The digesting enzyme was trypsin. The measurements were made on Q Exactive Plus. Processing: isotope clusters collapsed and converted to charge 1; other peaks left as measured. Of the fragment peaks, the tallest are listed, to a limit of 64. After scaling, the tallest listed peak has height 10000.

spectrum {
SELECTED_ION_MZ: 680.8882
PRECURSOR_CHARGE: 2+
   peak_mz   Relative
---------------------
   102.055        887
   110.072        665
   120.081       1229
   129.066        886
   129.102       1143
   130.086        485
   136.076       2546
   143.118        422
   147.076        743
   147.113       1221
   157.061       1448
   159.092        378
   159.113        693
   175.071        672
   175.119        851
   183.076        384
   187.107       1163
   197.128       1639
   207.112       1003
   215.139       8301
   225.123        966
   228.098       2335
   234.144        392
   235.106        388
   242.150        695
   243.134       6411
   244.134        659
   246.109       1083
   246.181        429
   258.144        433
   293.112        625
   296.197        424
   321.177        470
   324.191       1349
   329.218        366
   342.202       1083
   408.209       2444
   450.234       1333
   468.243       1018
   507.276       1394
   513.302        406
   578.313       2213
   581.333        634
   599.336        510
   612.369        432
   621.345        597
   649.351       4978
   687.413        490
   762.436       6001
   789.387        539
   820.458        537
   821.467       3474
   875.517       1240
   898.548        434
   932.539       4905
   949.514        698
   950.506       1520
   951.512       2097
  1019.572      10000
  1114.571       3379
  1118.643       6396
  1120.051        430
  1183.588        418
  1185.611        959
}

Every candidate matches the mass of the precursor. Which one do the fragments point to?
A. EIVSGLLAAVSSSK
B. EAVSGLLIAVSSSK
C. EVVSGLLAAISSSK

A; EIVSGLLAAVSSSK.

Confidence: confident
Marked peaks: 102.055 is a1, 129.102 is y1-18, 130.086 is y1-17, 147.076 is internal SS-28, 147.113 is y1, 157.061 is internal SS-18, 159.113 is internal VS-28, 175.071 is internal SS, 187.107 is internal VS, 215.139 is a2, 225.123 is b2-18, 234.144 is y2, 242.150 is internal AAV, 243.134 is b2, 258.144 is internal SGL, 321.177 is y3, 324.191 is b3-18, 342.202 is b3, 408.209 is y4, 468.243 is b5-18, 507.276 is y5, 578.313 is y6, 581.333 is b6-18, 599.336 is b6, 649.351 is y7, 762.436 is y8, 875.517 is y9, 932.539 is y10, 1019.572 is y11, 1118.643 is y12